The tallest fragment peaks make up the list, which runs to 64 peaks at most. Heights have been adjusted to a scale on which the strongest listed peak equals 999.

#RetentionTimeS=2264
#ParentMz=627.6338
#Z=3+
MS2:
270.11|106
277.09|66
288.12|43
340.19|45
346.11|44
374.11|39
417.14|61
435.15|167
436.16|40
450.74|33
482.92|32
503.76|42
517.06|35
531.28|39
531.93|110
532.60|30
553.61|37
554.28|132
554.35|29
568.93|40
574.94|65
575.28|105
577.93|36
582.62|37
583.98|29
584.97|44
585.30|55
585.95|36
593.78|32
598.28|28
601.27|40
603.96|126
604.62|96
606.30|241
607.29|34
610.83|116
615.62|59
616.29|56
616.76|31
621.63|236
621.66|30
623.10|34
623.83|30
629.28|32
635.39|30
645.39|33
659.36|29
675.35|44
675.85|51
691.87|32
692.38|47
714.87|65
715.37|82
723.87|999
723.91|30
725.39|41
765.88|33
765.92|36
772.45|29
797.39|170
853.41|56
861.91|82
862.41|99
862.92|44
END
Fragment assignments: [(635.39, "y5"), (772.45, "y6"), (503.76, "y8 2+"), (554.28, "y9 2+"), (610.83, "y10 2+"), (675.35, "y11 2+"), (723.87, "y12 2+"), (797.39, "y13 2+"), (531.93, "y13 3+"), (861.91, "y14 2+"), (574.94, "y14 3+"), (603.96, "y15 3+"), (288.12, "b3"), (435.15, "b4"), (691.87, "y12-CH4SO 2+"), (714.87, "y12-H2O 2+"), (715.37, "y12-NH3 2+"), (270.11, "b3-H2O"), (417.14, "b4-H2O"), (606.30, "precursor-CH4SO 3+"), (621.63, "precursor-H2O 3+"), (277.09, "EM[+15.9949] internal"), (340.19, "PEL internal"), (575.28, "y14 3+ 13C"), (675.85, "y11 2+ 13C"), (862.41, "y14 2+ 13C")]
Putative peptide: ASEM[+15.9949]PELTSM[+15.9949]HTLFVR
Probability: 99%
Modified residues: oxidation on M4 and oxidation on M10 | Chemical formula: C80H129N21O27S2 | Calculated monoisotopic mass: 1879.8808 Da | Error: -0.7 ppm | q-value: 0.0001 | Precursor neutral mass: 1879.880 Da | Stretches of unproven order: S9-M10, T12-R16

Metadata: The sample derives from Bos taurus. enzyme=trypsin. Measurements were performed with timsTOF Pro as the instrument.